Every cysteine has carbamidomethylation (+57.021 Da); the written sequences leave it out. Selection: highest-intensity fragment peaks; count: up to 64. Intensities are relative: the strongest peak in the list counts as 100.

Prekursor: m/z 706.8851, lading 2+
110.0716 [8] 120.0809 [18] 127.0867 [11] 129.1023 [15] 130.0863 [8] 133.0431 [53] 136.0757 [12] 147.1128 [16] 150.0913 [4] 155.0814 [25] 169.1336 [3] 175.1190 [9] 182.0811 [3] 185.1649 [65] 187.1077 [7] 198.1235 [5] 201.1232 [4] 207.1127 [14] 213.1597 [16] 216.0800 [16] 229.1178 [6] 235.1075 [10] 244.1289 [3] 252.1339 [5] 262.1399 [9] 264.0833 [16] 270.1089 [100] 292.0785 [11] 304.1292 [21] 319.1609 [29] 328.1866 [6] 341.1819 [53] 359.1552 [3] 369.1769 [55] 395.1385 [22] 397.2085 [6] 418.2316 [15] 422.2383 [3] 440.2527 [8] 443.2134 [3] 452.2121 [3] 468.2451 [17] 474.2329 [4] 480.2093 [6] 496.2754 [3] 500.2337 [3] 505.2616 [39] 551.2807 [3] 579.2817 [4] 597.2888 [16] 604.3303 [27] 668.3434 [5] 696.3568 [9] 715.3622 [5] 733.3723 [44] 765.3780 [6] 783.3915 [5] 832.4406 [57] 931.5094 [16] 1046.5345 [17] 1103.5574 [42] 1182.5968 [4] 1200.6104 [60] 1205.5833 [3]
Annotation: int PG-CO at 127.0867, y1-H2O at 129.1023, y1-NH3 at 130.0863, y1 at 147.1128, int PG at 155.0814, a2 at 185.1649, int VS at 187.1077, int VE-CO at 201.1232, b2 at 213.1597, int VE at 229.1178, y2-H2O at 244.1289, y2 at 262.1399, int PGD at 270.1089, y3 at 319.1609, int VVE at 328.1866, int SVGD at 359.1552, int VPGD at 369.1769, y4 at 418.2316, int DVVE at 443.2134, int PGDVV at 468.2451, y5 at 505.2616, int PGDVVE at 597.2888, y6 at 604.3303, y7-H2O at 715.3622, y7 at 733.3723, y8 at 832.4406, y9 at 931.5094, y10 at 1046.5345, y11 at 1103.5574, y12-H2O at 1182.5968, y12 at 1200.6104
Peptide call: IVPGDVVEVSVGDK, near certain
PTMs: none
Molecular formula: C62H105N15O22
Calculated mass: 1411.7559 Da
Precursor mass error: -0.2 ppm
Intensity explained: 68%
Backbone bonds with an ion: 12 of 13
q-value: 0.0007
Neutral mass: 1411.756 Da
Termini: one end was not made by the enzyme
Stretches of unproven order: I1-V2

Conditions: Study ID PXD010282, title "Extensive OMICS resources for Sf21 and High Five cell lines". Species in the dataset: Spodoptera frugiperda and Trichoplusia ni. Recorded for this sample: strain: Sf21; material: cells; extract: tryptic peptides, high pH reversed-phase prefractionated; method: MaxQuant Andromeda peak list, HCD FTMS. Digest: trypsin. Fragments with a clear isotope pattern were recalculated as singly charged ions.